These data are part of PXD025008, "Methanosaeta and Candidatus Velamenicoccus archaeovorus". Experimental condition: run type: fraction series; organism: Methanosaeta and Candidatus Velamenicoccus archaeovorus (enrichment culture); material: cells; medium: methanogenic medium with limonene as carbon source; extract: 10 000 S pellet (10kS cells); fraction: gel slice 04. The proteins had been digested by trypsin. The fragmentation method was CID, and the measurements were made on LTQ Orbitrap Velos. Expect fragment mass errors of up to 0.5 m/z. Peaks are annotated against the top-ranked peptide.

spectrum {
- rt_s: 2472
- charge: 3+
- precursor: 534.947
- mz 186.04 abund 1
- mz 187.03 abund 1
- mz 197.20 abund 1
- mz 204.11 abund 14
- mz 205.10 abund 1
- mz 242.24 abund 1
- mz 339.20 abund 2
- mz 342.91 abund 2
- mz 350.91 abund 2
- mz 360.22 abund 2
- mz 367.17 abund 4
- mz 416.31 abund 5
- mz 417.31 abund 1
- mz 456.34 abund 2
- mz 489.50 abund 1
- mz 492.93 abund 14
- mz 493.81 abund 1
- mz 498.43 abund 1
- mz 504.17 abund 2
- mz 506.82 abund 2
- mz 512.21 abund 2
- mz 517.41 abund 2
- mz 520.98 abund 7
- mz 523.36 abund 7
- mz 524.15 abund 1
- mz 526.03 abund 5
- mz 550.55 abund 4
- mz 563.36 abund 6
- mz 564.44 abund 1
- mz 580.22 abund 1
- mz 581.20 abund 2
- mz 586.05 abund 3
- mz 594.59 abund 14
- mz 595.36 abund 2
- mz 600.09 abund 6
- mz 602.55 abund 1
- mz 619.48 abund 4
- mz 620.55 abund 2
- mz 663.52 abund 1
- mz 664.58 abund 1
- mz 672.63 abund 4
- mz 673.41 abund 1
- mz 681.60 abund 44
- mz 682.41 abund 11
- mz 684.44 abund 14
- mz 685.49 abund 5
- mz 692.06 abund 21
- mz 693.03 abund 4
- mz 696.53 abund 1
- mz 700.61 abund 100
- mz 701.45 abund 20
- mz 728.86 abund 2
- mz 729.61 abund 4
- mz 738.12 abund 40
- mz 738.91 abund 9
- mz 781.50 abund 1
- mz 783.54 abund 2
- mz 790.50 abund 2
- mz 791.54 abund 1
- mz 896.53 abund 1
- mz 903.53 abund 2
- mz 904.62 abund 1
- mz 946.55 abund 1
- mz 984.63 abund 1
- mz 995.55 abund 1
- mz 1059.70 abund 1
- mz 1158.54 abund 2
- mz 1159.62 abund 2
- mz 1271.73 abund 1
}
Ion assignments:
  204.11 y2
  416.31 y4
  417.31 y4 iso1
  492.93 y9++
  520.98 b9++
  550.55 y10++
  563.36 y5
  564.44 y5 iso1
  594.59 b10++
  600.09 y11++
  619.48 b5
  620.55 b5 iso1
  672.63 y12-H2O++
  681.60 y12++
  700.61 b12++ or y6
  738.12 y13++
Sequence: KIYVDGNLHFPDGK
Confidence: 99%
Molecular formula: C74H111N19O21; Calculated mass: 1601.8202 Da; Share of listed intensity explained: 62%; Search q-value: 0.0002; Neutral mass: 1601.819 Da; Stretches of unproven order: G6-H9, P11-D12, G13-K14